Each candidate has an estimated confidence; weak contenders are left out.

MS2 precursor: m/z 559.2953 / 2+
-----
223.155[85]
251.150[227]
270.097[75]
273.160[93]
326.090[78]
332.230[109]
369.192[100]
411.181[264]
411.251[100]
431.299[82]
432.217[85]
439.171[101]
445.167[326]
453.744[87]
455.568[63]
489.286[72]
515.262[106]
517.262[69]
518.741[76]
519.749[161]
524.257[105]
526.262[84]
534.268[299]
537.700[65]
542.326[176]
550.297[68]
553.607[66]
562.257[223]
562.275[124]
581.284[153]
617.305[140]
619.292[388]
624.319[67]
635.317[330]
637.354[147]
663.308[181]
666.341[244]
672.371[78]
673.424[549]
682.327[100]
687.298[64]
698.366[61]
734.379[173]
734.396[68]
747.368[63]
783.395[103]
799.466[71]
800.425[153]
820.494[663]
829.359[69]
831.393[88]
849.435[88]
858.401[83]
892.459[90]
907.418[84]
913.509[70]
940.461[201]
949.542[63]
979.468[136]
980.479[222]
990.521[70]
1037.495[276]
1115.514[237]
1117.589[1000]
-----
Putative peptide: AN[Ammonia-loss]EFLEVGKK (prob. 65%) / something unlisted (prob. 35%)
Observed mass: 1116.576 Da
Peak identities: 332.230: y(3); 431.299: y(4); 445.167: b(4); 515.262: y(9)-NH3²⁺; 542.326: y(5)-H2O; 550.297: parent-H2O²⁺; 673.424: y(6); 687.298: b(6); 820.494: y(7); 949.542: y(8); 1117.589: parent

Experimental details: Organism of origin: Mus musculus. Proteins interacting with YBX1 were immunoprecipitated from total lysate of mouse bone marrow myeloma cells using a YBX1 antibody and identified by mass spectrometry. For digestion, trypsin was used. The spectra come from Q Exactive HF, and fragmentation was by CID.